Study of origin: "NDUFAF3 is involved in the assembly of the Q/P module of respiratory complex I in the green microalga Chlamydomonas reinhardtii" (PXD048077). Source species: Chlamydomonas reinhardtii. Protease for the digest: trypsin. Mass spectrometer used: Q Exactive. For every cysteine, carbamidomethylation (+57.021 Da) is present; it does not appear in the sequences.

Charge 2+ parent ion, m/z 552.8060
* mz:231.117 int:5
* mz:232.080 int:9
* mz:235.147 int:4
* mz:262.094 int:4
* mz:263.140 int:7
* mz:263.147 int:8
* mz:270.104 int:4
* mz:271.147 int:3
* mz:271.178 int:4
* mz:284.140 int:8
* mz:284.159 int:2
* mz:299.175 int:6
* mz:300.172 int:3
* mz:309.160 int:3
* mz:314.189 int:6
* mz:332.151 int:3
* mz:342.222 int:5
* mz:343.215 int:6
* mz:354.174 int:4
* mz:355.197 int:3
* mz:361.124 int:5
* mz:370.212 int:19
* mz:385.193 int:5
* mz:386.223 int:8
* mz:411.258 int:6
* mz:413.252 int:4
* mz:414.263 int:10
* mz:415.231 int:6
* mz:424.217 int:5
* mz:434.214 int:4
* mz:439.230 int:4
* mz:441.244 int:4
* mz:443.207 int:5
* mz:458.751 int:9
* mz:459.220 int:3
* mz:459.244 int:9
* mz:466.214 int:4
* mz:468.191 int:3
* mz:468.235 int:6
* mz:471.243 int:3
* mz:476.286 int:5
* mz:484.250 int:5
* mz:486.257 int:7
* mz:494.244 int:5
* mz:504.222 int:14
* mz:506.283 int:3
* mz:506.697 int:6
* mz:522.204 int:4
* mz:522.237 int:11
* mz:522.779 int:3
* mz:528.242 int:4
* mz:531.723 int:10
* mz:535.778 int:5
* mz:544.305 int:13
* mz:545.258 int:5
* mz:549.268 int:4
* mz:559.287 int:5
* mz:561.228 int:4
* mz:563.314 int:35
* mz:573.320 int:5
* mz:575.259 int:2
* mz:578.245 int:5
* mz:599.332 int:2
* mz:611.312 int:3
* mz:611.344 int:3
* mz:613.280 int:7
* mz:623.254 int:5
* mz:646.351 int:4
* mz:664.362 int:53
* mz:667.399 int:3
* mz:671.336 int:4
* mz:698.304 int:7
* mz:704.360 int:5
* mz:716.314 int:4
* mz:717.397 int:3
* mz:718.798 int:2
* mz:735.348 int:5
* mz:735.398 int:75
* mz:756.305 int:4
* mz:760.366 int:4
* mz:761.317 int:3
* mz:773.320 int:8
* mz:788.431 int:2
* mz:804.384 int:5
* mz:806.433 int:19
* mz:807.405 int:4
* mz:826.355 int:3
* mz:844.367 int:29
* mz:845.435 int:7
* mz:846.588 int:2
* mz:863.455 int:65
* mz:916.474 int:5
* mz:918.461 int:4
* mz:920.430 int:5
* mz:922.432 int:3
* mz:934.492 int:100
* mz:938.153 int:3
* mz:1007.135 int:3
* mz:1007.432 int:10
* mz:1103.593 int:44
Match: AVAGAATSSTIR (very high)
PTMs: none
Formula: C45H81N15O17
Precursor mass error: +3.6 ppm
Cleavages seen: 7 of 11
Protein's organism: Chlamydomonas reinhardtii
Neutral mass: 1103.597 Da
Order taken from the database: A1-V2, S9-R12
Peak labels:
271.178 → y2-NH3
299.175 → b4
370.212 → b5
413.252 → a6
441.244 → b6
458.751 → y10-H2O++
459.244 → y10-NH3++
476.286 → y4
563.314 → y5
611.312 → b8-H2O
646.351 → y6-H2O
664.362 → y6
717.397 → y7-H2O
735.398 → y7
788.431 → y8-H2O
806.433 → y8
845.435 → y9-H2O
863.455 → y9
916.474 → y10-H2O
934.492 → y10